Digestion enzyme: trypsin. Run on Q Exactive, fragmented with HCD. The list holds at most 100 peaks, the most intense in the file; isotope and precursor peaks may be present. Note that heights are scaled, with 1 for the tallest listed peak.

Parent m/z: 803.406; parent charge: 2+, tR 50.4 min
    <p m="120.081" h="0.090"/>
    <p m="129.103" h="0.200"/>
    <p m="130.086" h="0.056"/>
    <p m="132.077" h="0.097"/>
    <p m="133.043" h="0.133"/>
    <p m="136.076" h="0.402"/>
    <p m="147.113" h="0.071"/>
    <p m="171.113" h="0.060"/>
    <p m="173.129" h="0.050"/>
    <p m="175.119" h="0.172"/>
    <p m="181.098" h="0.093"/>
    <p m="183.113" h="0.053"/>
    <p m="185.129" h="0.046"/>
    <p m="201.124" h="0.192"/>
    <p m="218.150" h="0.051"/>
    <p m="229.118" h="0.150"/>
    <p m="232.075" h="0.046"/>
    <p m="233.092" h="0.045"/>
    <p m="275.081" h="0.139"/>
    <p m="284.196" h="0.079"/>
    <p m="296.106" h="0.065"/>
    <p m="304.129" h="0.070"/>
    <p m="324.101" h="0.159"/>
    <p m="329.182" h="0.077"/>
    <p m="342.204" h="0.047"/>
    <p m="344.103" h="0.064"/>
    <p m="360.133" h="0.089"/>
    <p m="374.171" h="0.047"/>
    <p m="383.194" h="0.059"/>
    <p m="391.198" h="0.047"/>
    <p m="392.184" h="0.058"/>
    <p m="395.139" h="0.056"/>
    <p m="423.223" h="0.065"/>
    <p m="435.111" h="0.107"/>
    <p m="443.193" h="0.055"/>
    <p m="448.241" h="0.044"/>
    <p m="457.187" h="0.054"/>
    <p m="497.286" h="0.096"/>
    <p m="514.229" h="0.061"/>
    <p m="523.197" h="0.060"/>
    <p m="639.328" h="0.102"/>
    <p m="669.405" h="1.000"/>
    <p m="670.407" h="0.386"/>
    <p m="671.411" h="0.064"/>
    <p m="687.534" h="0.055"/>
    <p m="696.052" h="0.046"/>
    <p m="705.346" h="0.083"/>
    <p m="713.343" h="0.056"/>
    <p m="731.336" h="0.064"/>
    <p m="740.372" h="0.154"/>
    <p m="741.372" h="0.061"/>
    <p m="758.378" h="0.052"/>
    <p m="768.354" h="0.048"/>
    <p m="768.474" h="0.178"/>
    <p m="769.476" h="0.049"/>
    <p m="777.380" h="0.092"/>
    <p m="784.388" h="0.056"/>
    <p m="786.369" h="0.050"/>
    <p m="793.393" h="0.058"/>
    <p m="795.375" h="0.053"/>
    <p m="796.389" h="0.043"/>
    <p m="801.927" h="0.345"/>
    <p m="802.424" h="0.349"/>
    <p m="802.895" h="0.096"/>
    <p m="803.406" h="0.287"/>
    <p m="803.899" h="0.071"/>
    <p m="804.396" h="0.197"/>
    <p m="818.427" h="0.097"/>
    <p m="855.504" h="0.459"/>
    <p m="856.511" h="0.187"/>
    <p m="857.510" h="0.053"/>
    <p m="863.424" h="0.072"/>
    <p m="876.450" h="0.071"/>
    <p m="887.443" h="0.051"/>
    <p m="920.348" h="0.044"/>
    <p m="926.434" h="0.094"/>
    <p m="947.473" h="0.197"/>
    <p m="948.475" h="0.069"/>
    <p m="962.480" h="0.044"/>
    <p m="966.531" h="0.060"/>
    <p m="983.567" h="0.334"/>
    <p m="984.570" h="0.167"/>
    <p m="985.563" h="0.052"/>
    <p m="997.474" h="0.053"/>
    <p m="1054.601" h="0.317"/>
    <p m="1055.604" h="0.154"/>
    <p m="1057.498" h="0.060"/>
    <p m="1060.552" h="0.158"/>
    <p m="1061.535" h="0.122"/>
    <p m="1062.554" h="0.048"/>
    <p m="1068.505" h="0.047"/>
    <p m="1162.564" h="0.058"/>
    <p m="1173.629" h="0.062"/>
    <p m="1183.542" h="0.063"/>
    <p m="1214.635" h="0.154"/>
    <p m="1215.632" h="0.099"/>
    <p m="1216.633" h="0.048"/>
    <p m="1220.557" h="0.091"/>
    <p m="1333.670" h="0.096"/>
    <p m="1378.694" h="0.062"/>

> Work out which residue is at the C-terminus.
The residue is arginine (R).

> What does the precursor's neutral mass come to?
Result 1604.797 Da; calc: (m/z − 1.00728) × 2.

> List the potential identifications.
EVYC[+57.0215]AQSVPAAAALR (confidence 0.99)

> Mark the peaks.
y1 +R 175.119
y7 669.405
y8 +V 768.474
y9 +S 855.504
y10 +Q 983.567
y11 +A 1054.601
y12 +C[+57.0215] 1214.635
b2 +EV 229.118
b3 +Y 392.184
y10-NH3 966.531
b3-H2O 374.171
a2 201.124
precursor^2 803.406
int(C[+57.0215]AQ) 360.133
int(YC[+57.0215]A) 395.139
int(YC[+57.0215]AQ) 523.197
Imm-C(cam) 133.043
Imm-Y 136.076
y7 13C 670.407
y7 13C2 671.411
y8 13C 769.476
y9 13C 856.511
y9 13C2 857.510
y10 13C 984.570
y11 13C 1055.604
y12 13C 1215.632
y12 13C2 1216.633

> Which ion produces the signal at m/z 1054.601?
The peak at m/z 1054.601 comes from y11, that is, the last 11 residues (AQSVPAAAALR), charge 1+.

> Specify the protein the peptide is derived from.
Thrombospondin type-1 domain-containing protein 7B (THSD7B, Q9C0I4, Homo sapiens), residues 439 to 453.